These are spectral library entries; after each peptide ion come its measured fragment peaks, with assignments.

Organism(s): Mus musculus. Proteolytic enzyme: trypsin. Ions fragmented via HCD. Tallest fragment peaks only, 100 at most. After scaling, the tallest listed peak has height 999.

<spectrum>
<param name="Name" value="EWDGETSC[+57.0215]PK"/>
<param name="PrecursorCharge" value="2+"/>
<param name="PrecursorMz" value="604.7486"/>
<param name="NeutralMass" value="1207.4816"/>
<mz>101.108 102.055 110.072 120.081 125.434 127.087 128.071 129.066 129.103 130.050 130.065 130.086 131.229 131.235 132.081 133.043 134.630 136.076 139.050 141.102 145.061 147.113 153.956 154.789 157.061 157.134 158.084 159.092 163.883 164.622 169.419 170.060 173.056 185.129 187.062 187.071 187.087 199.586 213.087 214.191 218.095 222.746 225.102 226.155 231.098 231.718 236.826 240.098 244.166 248.069 252.114 253.096 270.109 270.124 280.108 284.088 285.087 288.120 288.134 298.119 302.098 302.114 358.161 386.184 387.169 403.145 404.196 413.146 491.227 581.198 586.293 592.276 614.185 632.195 703.309 721.317 751.277 760.322 768.312 778.341 812.919 875.353 893.366 896.374</mz>
<intensity>43 204 52 47 30 34 28 34 379 38 999 156 26 25 338 115 30 106 162 39 40 253 37 28 565 60 49 251 28 30 30 58 109 37 32 176 232 27 30 28 27 25 52 151 46 31 29 56 976 32 30 45 74 982 311 46 31 51 413 648 99 34 35 39 32 58 268 132 300 37 37 659 34 43 37 52 35 41 60 410 33 66 428 63</intensity>
<ann>"imm(K)" "a1" "" "" "" "" "" "" "y1-H2O" "" "" "y1-NH3" "" "" "" "imm(C(cam))" "" "" "" "" "int. DG-CO" "y1" "" "" "" "" "" "imm(W)" "" "" "" "" "int. DG" "" "" "int. GE" "" "" "int. ET-H2O" "" "" "" "" "y2-H2O" "int. ET" "" "" "" "y2" "int. SC[+57.0215]" "" "" "int. GET-H2O" "" "" "int. DGE-H2O" "" "int. GET" "a2" "b2-H2O" "int. DGE" "int. WD" "" "y3-H2O" "y3-NH3" "int. DGET" "y3" "b3-H2O" "y4" "" "" "y5" "" "" "y6-H2O" "y6" "" "y7-H2O" "" "y7" "" "y8-H2O" "y8" ""</ann>
</spectrum>
ID confidence: near certain